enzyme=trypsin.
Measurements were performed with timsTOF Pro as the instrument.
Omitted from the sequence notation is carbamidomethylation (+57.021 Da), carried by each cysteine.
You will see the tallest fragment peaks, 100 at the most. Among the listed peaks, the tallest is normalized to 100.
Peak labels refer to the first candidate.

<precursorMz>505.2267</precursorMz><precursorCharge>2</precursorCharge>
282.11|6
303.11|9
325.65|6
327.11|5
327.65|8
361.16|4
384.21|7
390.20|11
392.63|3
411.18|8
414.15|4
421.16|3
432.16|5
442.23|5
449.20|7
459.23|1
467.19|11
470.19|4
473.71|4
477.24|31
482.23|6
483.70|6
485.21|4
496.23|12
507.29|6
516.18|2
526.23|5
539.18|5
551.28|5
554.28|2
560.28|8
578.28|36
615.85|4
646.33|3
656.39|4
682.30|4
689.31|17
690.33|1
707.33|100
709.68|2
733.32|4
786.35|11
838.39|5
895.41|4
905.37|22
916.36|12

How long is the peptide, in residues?
9 residues long.

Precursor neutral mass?
The neutral mass is 1008.439 Da, from (m/z − 1.00728) × 2.

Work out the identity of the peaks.
  477.24 y4
  578.28 y5
  707.33 y6
  838.39 y7
  895.41 y8
  303.11 b3
  432.16 b4
  459.23 y4-H2O
  560.28 y5-H2O
  414.15 b4-H2O
  516.18 b5-NH3

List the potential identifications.
NGMETSTNR - 0.99

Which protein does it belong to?
Iron complex outermembrane recepter protein (SAMN05444388_10524, A0A1M5NJI6), residues 197 to 205.

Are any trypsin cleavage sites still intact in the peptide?
No.

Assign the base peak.
Peak m/z 707.33 -> y6: the last 6 residues (ETSTNR), charge 1+.

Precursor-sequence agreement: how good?
Compared with the calculated m/z (505.2220), the error amounts to +9.3 ppm.